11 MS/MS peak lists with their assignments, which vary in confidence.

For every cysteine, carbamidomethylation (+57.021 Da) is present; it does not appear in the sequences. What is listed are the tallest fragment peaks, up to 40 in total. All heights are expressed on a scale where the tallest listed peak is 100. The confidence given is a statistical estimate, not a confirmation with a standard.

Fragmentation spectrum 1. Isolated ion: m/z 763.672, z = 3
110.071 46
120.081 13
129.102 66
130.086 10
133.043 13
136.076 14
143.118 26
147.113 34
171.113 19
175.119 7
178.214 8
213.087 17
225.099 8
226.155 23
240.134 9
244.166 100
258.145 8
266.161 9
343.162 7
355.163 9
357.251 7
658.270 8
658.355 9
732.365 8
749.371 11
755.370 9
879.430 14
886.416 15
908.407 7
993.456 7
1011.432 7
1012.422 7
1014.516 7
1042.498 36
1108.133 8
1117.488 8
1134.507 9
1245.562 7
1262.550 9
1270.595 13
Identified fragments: no ion series assigned
Interpretation: unassigned

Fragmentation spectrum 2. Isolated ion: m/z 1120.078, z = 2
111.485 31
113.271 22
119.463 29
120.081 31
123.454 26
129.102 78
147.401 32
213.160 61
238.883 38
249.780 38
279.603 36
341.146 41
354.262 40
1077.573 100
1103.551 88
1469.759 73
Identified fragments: no ion series assigned
Interpretation: no confident match

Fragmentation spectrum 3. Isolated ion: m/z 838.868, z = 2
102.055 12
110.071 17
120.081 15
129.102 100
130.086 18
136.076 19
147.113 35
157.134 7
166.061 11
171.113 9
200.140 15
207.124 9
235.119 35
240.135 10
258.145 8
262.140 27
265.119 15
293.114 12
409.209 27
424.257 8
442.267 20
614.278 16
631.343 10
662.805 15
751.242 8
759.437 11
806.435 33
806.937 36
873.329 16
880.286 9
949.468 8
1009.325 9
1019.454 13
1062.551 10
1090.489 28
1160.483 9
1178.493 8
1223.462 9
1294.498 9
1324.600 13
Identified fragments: no ion series assigned
Interpretation: not identified

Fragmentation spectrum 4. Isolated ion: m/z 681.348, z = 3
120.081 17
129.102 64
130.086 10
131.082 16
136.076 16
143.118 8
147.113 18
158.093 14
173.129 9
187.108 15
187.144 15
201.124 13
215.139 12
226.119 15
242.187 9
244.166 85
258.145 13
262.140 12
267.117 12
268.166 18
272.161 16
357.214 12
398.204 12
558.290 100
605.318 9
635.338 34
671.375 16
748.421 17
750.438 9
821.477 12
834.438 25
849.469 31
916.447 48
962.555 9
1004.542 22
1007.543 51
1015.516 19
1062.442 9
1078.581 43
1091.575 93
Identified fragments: no ion series assigned
Interpretation: unidentified

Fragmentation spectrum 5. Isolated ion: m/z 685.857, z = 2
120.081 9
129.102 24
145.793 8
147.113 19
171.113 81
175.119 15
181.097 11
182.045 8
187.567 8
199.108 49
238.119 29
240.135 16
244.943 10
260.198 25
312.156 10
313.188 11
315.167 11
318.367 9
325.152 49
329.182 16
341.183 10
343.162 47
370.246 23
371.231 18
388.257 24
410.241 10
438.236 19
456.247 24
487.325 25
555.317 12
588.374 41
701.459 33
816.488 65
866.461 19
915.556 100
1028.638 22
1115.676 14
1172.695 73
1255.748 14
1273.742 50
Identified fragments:
147.113: y1+ +K
260.198: y2+ +I
388.257: y4+ +AG
487.325: y5+ +V
588.374: y6+ +T
171.113: b2+ +IG
129.102: y1-H2O+
370.246: y4-H2O+
371.231: y4-NH3+
329.182: int. TVAG
120.081: Imm-F
Interpretation: IGFLANS(+79.97)TVAGIK, 0.85; IGFLANST(+79.97)VAGIK, 0.10
The fragments leave the site open.
Mods: phosphorylation on S7
Bond coverage: 6 of 12

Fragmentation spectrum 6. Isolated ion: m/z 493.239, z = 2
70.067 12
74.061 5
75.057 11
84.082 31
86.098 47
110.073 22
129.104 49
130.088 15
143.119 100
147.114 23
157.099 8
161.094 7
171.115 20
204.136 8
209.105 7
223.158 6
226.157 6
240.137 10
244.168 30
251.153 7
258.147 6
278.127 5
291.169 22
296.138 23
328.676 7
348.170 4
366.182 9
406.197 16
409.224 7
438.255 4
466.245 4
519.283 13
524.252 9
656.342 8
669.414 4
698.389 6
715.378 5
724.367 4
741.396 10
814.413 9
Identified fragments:
147.114: y1+ +K
519.283: b4+
656.342: b5+ +H
328.676: b5++
129.104: y1-H2O+
130.088: y1-NH3+
251.153: b4-H2O++
84.082: Imm-K-NH3
86.098: Imm-L/I
110.073: Imm-H
Interpretation: KNIYHT(+79.97)K isolated at M+2, 0.80; KNIY(+79.97)HTK isolated at M+2, 0.15
The fragments leave the site open.

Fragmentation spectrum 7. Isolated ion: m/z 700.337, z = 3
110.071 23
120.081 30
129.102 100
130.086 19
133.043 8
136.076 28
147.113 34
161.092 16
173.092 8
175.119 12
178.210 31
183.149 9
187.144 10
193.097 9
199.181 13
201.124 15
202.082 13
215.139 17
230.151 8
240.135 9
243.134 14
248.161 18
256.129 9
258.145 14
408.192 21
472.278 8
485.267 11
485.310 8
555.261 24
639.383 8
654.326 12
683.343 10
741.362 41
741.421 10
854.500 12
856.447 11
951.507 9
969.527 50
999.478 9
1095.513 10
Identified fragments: no ion series assigned
Interpretation: no reliable match

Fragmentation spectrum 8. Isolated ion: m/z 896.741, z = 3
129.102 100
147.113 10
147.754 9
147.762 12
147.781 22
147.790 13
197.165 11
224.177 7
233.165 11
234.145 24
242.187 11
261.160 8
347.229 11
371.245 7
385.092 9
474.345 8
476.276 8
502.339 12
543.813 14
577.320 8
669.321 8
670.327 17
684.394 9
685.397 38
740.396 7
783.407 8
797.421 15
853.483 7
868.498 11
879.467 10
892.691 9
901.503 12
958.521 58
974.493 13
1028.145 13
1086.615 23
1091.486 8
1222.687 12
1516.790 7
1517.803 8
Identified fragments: no ion series assigned
Interpretation: no reliable match

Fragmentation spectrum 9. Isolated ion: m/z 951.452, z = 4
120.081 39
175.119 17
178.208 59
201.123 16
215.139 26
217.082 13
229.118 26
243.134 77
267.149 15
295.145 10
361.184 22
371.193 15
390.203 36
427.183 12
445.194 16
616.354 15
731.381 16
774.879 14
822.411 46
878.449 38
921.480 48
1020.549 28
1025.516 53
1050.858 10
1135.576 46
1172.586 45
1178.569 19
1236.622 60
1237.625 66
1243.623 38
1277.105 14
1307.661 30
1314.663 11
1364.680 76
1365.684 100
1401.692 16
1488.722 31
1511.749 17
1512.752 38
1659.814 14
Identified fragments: no ion series assigned
Interpretation: not identified

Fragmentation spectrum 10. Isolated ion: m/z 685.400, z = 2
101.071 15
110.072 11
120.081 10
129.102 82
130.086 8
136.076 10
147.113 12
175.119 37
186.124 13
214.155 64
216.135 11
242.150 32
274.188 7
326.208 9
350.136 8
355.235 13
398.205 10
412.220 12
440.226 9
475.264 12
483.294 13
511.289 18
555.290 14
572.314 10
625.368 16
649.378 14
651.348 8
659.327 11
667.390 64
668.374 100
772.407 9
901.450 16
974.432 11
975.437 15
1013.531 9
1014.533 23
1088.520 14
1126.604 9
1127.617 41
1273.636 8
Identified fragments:
147.113: y1+ +K
659.327: y4+ +IY(+79.97)R
772.407: y5+ +I
901.450: y6+ +E
1014.533: y7+ +L
1127.617: y8+ +L
129.102: y1-H2O+
130.086: y1-NH3+
136.076: Imm-Y
Interpretation: KILLEIIY(+79.97)RK isolated at M+1, 0.99
Mods: phosphorylation on Y8
Bond coverage: 6 of 9

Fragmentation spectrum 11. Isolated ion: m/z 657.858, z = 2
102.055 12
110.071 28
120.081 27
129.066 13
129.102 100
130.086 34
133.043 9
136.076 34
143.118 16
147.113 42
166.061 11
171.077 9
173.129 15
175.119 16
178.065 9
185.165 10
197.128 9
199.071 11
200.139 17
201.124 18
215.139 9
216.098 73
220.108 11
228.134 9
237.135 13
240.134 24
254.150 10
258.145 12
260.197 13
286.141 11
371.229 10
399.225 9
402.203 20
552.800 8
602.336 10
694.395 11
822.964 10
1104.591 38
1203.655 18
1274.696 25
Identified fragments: no ion series assigned
Interpretation: unidentified

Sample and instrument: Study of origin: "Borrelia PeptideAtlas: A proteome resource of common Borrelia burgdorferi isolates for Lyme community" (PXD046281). The sample derives from Borreliella burgdorferi. Proteome resource for common Borrelia burgdorferi isolates, built from total proteome, secretome and membrane proteome datasets of laboratory and infective isolates grown under different conditions. These runs cover B31 in stationary phase, surface-biotinylated membrane proteome of B31-5A4, and a high pH fractionated total proteome of B31-5A4.